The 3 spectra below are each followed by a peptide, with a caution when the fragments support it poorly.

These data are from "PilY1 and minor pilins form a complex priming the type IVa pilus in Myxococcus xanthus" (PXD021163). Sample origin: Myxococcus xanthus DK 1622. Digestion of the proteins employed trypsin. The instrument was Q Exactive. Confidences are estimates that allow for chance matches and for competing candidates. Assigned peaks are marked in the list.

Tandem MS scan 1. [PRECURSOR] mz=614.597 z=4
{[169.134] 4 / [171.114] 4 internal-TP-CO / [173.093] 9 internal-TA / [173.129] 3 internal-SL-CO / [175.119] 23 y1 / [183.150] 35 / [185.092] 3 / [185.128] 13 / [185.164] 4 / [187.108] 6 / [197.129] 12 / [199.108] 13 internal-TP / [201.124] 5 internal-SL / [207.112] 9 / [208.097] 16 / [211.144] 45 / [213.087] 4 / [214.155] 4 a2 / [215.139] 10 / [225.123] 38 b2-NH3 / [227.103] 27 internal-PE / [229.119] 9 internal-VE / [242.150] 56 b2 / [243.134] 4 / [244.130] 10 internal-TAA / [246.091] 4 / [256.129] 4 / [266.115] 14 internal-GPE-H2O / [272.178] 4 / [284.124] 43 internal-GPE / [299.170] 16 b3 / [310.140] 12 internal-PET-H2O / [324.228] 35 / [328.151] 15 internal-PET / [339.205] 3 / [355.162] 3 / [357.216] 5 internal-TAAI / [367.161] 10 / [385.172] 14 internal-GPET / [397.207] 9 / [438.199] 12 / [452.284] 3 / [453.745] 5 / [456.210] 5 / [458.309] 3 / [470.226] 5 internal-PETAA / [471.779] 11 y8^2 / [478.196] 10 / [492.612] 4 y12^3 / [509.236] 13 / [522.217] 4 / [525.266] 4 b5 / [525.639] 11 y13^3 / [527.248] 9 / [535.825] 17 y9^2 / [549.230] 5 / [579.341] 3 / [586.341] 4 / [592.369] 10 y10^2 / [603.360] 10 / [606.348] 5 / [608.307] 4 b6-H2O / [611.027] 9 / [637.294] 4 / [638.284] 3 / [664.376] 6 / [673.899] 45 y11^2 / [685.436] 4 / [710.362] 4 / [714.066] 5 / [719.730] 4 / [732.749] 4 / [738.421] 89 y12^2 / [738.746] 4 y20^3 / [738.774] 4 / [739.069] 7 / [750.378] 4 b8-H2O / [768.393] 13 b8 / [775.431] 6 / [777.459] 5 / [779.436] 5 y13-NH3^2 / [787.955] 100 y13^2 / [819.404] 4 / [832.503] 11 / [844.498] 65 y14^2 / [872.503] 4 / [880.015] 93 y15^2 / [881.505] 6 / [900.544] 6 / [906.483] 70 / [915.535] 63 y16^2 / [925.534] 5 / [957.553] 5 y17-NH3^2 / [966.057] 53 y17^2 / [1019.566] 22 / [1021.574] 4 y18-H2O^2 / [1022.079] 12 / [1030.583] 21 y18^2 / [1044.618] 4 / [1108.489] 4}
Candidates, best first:
#1 LQGPETAAIVEYIKSLRTPNVR	99%
Theoretical neutral mass: 2454.3595 Da
Matched intensity: 64%
Species: Myxococcus xanthus
Likely interfering peptide: LAGPLLAAFTVR, charge 2, m/z 614.88; its peaks: b2 185.128, b4 339.205, b5 452.284, y6 664.376, y7 777.459, y10 1044.618

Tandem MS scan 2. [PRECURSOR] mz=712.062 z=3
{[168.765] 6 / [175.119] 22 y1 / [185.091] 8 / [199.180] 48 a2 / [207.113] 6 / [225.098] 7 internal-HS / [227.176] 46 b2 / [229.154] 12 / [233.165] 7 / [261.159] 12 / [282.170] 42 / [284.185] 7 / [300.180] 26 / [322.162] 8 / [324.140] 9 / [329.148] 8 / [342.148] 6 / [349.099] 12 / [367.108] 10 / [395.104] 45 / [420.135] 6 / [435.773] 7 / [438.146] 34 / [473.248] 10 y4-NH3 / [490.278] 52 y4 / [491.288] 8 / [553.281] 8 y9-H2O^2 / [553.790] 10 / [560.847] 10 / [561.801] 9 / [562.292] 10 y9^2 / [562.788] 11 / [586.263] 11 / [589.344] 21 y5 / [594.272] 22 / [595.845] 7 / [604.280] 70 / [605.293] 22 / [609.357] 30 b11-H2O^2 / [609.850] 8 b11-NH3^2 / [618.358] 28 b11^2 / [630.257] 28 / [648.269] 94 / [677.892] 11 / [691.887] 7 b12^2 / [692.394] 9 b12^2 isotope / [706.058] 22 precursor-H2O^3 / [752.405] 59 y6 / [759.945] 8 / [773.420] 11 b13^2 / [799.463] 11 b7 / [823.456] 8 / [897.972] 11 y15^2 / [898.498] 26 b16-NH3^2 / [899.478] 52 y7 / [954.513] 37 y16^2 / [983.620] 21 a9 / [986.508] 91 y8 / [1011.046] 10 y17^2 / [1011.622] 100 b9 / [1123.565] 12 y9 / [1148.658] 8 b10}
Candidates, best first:
#1 LLITSRDVLHSFYVPAFR	80%
#2 LLLTSRDVIHSFYVPAFR	15%

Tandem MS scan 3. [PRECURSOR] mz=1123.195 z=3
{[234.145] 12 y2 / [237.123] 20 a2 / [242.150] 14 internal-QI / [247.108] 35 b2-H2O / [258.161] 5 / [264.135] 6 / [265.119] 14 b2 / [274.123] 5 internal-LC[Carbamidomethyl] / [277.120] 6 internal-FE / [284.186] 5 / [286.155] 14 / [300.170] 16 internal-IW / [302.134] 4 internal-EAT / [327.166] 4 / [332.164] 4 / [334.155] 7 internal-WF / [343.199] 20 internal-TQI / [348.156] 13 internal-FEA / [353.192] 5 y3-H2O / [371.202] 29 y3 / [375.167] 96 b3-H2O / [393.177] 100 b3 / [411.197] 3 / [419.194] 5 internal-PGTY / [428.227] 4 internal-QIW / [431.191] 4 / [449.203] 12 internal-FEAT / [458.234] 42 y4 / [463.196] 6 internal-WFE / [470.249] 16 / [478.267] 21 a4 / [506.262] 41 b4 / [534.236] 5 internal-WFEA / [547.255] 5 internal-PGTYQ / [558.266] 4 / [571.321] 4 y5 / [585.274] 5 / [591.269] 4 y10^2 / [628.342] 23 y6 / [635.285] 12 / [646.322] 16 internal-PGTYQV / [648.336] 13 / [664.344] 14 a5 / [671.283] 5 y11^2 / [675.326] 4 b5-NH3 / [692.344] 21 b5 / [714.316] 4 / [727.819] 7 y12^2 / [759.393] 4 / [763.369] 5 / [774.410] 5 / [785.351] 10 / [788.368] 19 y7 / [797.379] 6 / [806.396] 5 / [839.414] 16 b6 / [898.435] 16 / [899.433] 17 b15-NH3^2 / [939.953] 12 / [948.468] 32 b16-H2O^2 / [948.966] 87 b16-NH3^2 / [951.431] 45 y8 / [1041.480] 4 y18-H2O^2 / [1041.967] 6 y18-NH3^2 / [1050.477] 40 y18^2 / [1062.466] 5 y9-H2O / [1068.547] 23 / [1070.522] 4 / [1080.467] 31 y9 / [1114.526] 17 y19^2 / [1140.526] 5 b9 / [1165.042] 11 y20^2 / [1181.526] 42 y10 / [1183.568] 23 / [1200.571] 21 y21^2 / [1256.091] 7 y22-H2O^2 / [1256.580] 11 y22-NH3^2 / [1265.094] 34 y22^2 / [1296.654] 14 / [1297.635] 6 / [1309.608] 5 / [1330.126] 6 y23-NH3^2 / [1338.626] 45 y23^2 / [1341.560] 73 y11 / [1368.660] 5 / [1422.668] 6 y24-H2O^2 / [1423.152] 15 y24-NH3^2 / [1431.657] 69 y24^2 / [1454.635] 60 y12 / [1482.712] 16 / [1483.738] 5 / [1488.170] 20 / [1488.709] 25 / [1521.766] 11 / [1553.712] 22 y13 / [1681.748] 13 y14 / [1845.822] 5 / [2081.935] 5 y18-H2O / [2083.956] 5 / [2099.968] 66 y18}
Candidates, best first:
#1 YTQIWFEATKPGTYQVLC[Carbamidomethyl]TEYC[Carbamidomethyl]GLSHSK	99%
Theoretical neutral mass: 3366.5689 Da
Matched intensity: 82%
Species: Myxococcus xanthus